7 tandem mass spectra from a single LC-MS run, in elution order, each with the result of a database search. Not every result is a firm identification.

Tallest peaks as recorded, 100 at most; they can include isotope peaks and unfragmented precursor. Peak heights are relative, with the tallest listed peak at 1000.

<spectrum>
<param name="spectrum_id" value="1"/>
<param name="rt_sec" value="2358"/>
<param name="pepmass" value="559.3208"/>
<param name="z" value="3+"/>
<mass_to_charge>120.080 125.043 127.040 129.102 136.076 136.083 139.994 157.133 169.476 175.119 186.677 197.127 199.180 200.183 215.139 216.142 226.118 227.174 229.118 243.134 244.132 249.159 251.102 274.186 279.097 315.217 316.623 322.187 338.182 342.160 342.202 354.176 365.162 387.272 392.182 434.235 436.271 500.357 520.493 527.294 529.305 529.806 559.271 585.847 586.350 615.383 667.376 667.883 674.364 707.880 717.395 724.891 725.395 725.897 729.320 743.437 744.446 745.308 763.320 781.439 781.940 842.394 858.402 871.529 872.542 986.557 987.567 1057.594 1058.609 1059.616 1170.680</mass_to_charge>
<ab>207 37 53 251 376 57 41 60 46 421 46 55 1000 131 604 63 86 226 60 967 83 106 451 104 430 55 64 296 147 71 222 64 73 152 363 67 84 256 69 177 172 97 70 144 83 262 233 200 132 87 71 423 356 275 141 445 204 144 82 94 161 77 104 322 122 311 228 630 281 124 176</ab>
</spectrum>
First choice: IIDYLADKQDLIVR selected as M+1 (99%)
Stretches of unproven order: none
Ion assignments: imm. Y (136.076), y1 (175.119), a2 (199.180), a2 M+1 (200.183), b2 (227.174), ID internal (229.118), DY-CO internal (251.102), y2 (274.186), DY internal (279.097), b3 (342.202), y3 (387.272), IDY internal (392.182), y7++ (436.271), y4 (500.357), y9++ (529.305), y9++ M+1 (529.806), y10++ (585.847), y10++ M+1 (586.350), y5 (615.383), y11++ (667.376), y11++ M+1 (667.883), y12++ (724.891), y12++ M+1 (725.395), y12++ M+2 (725.897), y6 (743.437), y6 M+1 (744.446), y13++ (781.439), y13++ M+1 (781.940), y7 (871.529), y8 (986.557), y8 M+1 (987.567), y9 (1057.594), y10 (1170.680)

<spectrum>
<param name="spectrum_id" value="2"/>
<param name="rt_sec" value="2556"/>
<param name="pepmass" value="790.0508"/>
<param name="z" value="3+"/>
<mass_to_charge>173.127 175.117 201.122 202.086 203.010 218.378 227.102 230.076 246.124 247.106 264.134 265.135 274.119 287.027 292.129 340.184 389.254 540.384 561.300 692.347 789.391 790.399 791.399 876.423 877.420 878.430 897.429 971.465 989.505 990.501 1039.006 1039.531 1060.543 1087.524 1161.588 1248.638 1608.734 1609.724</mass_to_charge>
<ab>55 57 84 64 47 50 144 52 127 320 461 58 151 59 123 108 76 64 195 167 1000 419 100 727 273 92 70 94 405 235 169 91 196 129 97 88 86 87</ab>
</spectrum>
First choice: QYPELKDNMSTALSPMGELSR selected as M+1 (98%)
Stretches of unproven order: Q1-Y2, P3-K6, D7-M9, S14-P15, G17-S20
Ion assignments: LS-CO internal (173.127), y1 (175.117), LS internal (201.122), PE internal (227.102), DN internal (230.076), a2 (264.134), a2 M+1 (265.135), b2-H2O (274.119), b2 (292.129), PEL internal (340.184), y5 (561.300), y6 (692.347), y8 (876.423), y8 M+1 (877.420), y8 M+2 (878.430), y9 (989.505), y9 M+1 (990.501), y10 (1060.543), y11 (1161.588), y12 (1248.638), y15 (1608.734), y15 M+1 (1609.724)

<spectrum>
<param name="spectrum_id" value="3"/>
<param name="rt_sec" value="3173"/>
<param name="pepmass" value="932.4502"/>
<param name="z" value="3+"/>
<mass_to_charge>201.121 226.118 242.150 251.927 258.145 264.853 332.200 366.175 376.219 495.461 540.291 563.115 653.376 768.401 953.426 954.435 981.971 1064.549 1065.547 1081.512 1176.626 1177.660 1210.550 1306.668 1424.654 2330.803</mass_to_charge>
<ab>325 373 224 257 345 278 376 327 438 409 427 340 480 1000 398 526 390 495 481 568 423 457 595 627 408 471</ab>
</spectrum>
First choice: LFAAHLDPQALEFMEKDVTM[Oxidation]DTQK selected as M+1 (90%)
Stretches of unproven order: L1-A3, A4-H5, P8-A10, L11-E12, F13-M14, D17-D21, T22-K24
Ion assignments: VT internal (201.121), PQ internal (226.118), y2-NH3 (258.145), b3 (332.200), HLD internal (366.175), y3 (376.219), b5 (540.291), b6 (653.376), b7 (768.401), y8 (953.426), y8 M+1 (954.435), b10 (1064.549), b10 M+1 (1065.547), y9 (1081.512), y10 (1210.550), b12 (1306.668)

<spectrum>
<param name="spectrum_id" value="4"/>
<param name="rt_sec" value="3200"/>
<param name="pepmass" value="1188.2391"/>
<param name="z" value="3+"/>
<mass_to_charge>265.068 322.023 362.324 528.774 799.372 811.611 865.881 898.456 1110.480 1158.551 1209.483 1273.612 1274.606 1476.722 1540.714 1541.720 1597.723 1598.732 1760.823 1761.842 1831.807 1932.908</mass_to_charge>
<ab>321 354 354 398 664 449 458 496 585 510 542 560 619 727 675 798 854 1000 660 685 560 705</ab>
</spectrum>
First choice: AKGGVLEC[Carbamidomethyl]ETEVVSGLTAYGPGYIDESM[Oxidation]KDLEK selected as M+1 (45%) or AKGGVLEC[Carbamidomethyl]ETEVVSGLTAYGP[Oxidation]GYIDESMKDLEK selected as M+1 (15%) or another sequence or form (40%)
Ion assignments, taking the likeliest candidate: y14++ (799.372), y9 (1110.480), b12 (1273.612), b12 M+1 (1274.606), y13-CH4SO (1476.722), y13 (1540.714), y13 M+1 (1541.720), y14 (1597.723), y14 M+1 (1598.732), y15 (1760.823), y15 M+1 (1761.842), y16 (1831.807), y17 (1932.908)

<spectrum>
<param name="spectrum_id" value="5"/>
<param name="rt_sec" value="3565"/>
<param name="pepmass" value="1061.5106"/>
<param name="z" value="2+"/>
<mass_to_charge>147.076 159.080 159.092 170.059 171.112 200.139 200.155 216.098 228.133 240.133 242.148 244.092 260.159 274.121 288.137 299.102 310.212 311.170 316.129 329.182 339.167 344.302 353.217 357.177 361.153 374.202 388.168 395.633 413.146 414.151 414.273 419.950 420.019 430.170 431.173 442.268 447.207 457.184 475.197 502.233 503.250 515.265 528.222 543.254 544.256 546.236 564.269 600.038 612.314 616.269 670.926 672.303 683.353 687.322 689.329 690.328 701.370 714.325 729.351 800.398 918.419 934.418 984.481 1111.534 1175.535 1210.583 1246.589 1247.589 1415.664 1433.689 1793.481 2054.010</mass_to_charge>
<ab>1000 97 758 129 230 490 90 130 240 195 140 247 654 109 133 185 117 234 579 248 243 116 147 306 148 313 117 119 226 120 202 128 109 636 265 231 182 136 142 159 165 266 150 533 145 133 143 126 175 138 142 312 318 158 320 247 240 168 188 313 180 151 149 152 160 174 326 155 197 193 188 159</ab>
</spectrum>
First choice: GLASLC[Carbamidomethyl]VGGGM[Oxidation]GVASVWENLQ selected as M+1 (99%)
Stretches of unproven order: G1-L2, C6-V7, G8-V13, S15-V16
Ion assignments: y1 (147.076), imm. W (159.092), b2 (171.112), GVA internal (228.133), b3 (242.148), y2 (260.159), b4-H2O (311.170), b4 (329.182), y3-NH3 (357.177), SLC[Carbamidomethyl] internal (361.153), y3 (374.202), a5 (414.273), WEN internal (430.170), WEN internal M+1 (431.173), b5 (442.268), SVWE internal (502.233), y4 (503.250), WENL internal (543.254), WENL internal M+1 (544.256), y5-NH3 (672.303), b7-H2O (683.353), y5 (689.329), y5 M+1 (690.328), b7 (701.370), b13 (1175.535), b14 (1246.589), b14 M+1 (1247.589)

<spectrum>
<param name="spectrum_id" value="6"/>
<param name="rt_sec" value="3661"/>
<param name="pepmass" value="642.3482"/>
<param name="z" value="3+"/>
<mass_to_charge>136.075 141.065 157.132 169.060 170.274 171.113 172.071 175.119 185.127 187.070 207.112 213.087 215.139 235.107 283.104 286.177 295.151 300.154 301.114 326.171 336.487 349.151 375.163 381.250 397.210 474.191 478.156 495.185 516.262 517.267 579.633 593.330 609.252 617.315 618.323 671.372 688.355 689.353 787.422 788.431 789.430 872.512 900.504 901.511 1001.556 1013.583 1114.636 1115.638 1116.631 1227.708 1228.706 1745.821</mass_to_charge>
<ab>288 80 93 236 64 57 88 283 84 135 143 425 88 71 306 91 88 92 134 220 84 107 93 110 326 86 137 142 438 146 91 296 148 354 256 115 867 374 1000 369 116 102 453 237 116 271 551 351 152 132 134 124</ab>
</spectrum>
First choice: EGNPDIAITLLVATGFHR selected as M+1 (99%)
Stretches of unproven order: E1-G2, P4-A7, G15-H17
Ion assignments: IA-CO internal (157.132), b2-H2O (169.060), VA internal (171.113), GN internal (172.071), y1 (175.119), IA internal (185.127), b2 (187.070), PD internal (213.087), IT internal (215.139), b3-H2O (283.104), AIT internal (286.177), y2-NH3 (295.151), y5-H2O++ (300.154), b3 (301.114), PDI internal (326.171), PDIA internal (397.210), b5-H2O (495.185), y4 (516.262), y4 M+1 (517.267), b6-NH3 (609.252), y5 (617.315), y5 M+1 (618.323), y6 (688.355), y6 M+1 (689.353), y7 (787.422), y7 M+1 (788.431), y7 M+2 (789.430), y8 (900.504), y8 M+1 (901.511), y9 (1013.583), y10 (1114.636), y10 M+1 (1115.638), y11 (1227.708), y11 M+1 (1228.706)

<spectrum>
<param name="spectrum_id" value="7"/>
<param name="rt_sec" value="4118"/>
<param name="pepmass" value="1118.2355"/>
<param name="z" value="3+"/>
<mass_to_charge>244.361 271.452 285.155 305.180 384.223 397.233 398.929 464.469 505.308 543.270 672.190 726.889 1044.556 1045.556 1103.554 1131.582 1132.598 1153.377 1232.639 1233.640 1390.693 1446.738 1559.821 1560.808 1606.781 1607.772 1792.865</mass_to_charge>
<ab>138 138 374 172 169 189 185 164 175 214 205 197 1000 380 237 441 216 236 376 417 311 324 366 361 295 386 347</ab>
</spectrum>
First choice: VGQVTDFDKLTLEIWTDGTTSPEEALSLSAK selected as M+1 (90%)
Stretches of unproven order: V1-Q3, T5-L10, T11-E13, T16-D17, G18-T19, P22-L26, S27-L28, S29-K31
Ion assignments: b3 (285.155), y3 (305.180), b4 (384.223), y5 (505.308), y10 (1044.556), y10 M+1 (1045.556), b10 (1103.554), y11 (1131.582), y12 (1232.639), y12 M+1 (1233.640), y14 (1390.693), b13 (1446.738), b14 (1559.821), y16 (1606.781), y16 M+1 (1607.772), y17 (1792.865)

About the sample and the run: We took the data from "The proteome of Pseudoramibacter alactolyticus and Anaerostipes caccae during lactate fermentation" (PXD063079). Species in the dataset: Anaerostipes caccae and Pseudoramibacter alactolyticus. Experimental condition: material: cells; time: mid-exponential phase. For digestion, trypsin was used. Precursors were fragmented using HCD; instrument: Q Exactive.